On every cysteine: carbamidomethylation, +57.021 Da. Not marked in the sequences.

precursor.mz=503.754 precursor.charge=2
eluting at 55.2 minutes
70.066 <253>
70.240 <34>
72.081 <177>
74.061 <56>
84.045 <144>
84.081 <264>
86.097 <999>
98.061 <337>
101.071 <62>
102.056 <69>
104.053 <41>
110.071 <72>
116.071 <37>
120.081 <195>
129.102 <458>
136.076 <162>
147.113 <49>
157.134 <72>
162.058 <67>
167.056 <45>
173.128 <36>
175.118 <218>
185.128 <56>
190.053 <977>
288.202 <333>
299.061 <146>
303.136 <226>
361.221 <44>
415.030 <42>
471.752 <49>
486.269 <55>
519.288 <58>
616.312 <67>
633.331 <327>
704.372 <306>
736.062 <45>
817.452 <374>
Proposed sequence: [Acetyl]-M[Oxidation]LANSASVR
How sure: almost certain
Mods: acetylation on the N-terminus and oxidation on M1; Elemental formula: C40H71N13O15S; Monoisotopic mass: 1005.4913 Da; Intensity explained: 57%; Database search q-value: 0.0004; Neutral mass: 1005.493 Da; Order not shown by the fragments: S5-A6, S7-V8
Peak annotations: 175.118 (y1) | 361.221 (y3) | 519.288 (y5) | 633.331 (y6) | 704.372 (y7) | 817.452 (y8) | 190.053 (b1) | 303.136 (b2) | 162.058 (a1) | 471.752 (precursor-CH4SO++) | 157.134 (internal LA-CO) | 185.128 (internal LA) | 72.081 (imm(V)) | 86.097 (imm(L/I)) | 104.053 (imm(M))

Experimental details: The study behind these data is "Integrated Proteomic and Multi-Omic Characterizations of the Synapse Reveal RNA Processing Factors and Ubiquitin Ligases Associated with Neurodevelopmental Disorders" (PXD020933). Species in the dataset: Homo sapiens and Mus musculus. Sample conditions: material: fetal cortex; time: third trimester; extract: postsynaptic density fraction. Enzyme used for proteolysis: trypsin. Measured on Q Exactive (HCD).